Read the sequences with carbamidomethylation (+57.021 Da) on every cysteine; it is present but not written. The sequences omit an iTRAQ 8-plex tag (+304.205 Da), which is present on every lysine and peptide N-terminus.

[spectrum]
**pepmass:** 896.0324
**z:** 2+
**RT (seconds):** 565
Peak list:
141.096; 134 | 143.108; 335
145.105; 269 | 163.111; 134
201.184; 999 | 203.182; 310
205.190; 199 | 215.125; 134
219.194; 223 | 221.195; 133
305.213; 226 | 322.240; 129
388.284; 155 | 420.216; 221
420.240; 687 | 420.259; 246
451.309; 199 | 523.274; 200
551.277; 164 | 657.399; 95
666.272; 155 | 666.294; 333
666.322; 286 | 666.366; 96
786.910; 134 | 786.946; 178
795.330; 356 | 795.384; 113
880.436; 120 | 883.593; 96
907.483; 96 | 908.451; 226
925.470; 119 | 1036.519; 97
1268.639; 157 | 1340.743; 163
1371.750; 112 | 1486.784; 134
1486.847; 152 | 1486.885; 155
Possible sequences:
* DMDELKK: 0.90
Chemical formula: C57[13C]21H135N18[15N]3O23S
Calculated mass: 1790.0376 Da
Source protein: Sodium/potassium-transporting ATPase subunit alpha-1 (Atp1a1, P06685)
Species: Rattus norvegicus
Neutral mass: 1790.050 Da
Labelled peaks:
305.21  whole tag
420.24  b1
551.28  b2
666.29  b3
880.44  a5
908.45  b5
1340.74  b6

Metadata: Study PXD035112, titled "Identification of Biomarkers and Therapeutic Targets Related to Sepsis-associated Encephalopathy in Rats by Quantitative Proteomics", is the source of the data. Material from Rattus norvegicus was analysed. Sample details: strain: Sprague-Dawley; material: whole brain tissue; time: 24 h after surgery; mixed groups: cecal ligation and puncture sepsis and sham surgery. Protein digestion was performed with trypsin. The spectra were recorded on TripleTOF 5600.